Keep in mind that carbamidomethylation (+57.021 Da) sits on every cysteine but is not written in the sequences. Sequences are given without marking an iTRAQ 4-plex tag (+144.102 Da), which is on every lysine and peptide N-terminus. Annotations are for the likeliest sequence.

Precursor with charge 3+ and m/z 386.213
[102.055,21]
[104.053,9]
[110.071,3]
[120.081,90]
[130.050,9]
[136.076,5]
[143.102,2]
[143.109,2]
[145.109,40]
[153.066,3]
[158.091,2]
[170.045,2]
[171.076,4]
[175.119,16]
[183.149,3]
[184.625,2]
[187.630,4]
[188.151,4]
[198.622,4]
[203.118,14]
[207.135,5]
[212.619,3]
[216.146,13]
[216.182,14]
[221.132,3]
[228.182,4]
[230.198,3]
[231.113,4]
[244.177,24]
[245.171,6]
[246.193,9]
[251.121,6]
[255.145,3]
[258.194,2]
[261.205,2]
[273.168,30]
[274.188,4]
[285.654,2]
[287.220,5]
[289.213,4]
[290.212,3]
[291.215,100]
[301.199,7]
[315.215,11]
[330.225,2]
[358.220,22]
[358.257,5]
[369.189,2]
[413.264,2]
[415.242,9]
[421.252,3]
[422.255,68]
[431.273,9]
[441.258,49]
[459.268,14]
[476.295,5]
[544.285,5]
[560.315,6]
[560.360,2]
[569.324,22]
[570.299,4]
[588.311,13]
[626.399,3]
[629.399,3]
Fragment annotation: 102.06 Imm-E; 104.05 Imm-M; 120.08 Imm-F; 145.11 cleaved tag; 203.12 y2-NH3^2; 216.18 a1; 244.18 b1; 274.19 y1-NH3; 291.22 y1; 330.23 a2; 358.22 b2; 422.26 y2; 431.27 a3; 441.26 b3-H2O; 459.27 b3; 560.32 a4; 569.32 y3; 570.30 b4-H2O; 588.31 b4
Peptide call: VNTEFMK [98%]
PTMs: only the fixed ones | Calculated monoisotopic mass: 1155.6202 Da | Observed mass: 1155.617 Da | Order not shown by the fragments: none

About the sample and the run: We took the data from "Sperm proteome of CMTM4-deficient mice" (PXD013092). Origin (species): Mus musculus. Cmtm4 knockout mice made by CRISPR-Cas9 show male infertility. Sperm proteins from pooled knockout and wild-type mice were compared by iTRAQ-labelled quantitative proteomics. Experimental condition: material: sperm; itraq mix: Cmtm4 knockout and wild type. The peptides result from digestion with trypsin. Instrument | Q Exactive.